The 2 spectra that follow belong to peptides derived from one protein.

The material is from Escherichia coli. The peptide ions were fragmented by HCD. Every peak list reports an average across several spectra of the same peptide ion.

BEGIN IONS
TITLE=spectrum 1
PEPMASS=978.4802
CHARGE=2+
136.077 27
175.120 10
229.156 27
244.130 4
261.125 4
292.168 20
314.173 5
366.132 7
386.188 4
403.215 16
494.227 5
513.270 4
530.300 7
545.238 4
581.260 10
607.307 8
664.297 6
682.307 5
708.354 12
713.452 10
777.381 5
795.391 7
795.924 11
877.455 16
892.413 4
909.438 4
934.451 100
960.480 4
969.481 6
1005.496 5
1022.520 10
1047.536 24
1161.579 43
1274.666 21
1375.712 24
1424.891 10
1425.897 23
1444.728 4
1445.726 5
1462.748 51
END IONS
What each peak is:
- imm. Y, 136.077
- y_1, 175.120
- int. YK, 292.168
- b_3, 366.132
- y_3-NH3, 386.188
- y_3, 403.215
- b_4, 494.227
- b_5, 581.260
- y_5, 607.307
- b_6-H2O, 664.297
- b_6, 682.307
- y_6, 708.354
- b_14^2, 777.381
- b_7, 795.391
- y_14^2, 795.924
- y_15^2, 877.455
- b_8-NH3, 892.413
- b_8, 909.438
- y_8, 934.451
- p-H2O^2, 969.481
- b_9-NH3, 1005.496
- b_9, 1022.520
- y_9, 1047.536
- y_10, 1161.579
- y_11, 1274.666
- y_12, 1375.712
- y_13-H2O, 1444.728
- y_13-NH3, 1445.726
- y_13, 1462.748
Likeliest peptide: SDYKSTLNLPETGFPMR (99%)

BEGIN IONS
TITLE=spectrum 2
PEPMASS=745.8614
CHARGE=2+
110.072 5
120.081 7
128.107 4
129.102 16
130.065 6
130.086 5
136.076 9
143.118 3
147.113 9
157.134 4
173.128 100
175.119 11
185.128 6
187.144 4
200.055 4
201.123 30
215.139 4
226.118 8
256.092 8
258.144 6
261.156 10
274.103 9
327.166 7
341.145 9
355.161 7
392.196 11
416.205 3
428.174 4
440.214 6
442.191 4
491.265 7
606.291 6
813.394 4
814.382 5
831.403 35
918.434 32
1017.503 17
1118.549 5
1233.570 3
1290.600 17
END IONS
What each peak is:
- y_1-H2O, 129.102
- y_1-NH3, 130.086
- y_1, 147.113
- a_2, 173.128
- b_2, 201.123
- int. PQ, 226.118
- int. GN[Deamidated]T-H2O, 256.092
- b_3, 258.144
- y_2, 261.156
- int. GN[Deamidated]T, 274.103
- int. PQD, 341.145
- b_4-H2O, 355.161
- y_3, 392.196
- y_7^2, 416.205
- int. SPQD, 428.174
- int. PQDV, 440.214
- y_4, 491.265
- y_5, 606.291
- y_7-H2O, 813.394
- y_7-NH3, 814.382
- y_7, 831.403
- y_8, 918.434
- y_9, 1017.503
- y_10, 1118.549
- y_11, 1233.570
- y_12, 1290.600
Likeliest peptide: SIGN[Deamidated]TVSPQDVMNK (99%)

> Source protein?
Isoleucine--tRNA ligase (ileS, P00956).

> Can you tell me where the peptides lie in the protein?
SDYKSTLNLPETGFPMR (2-18), SIGNTVSPQDVMNK (606-619).

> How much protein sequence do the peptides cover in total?
The coverage comes to 31 of 938 residues, or 3%.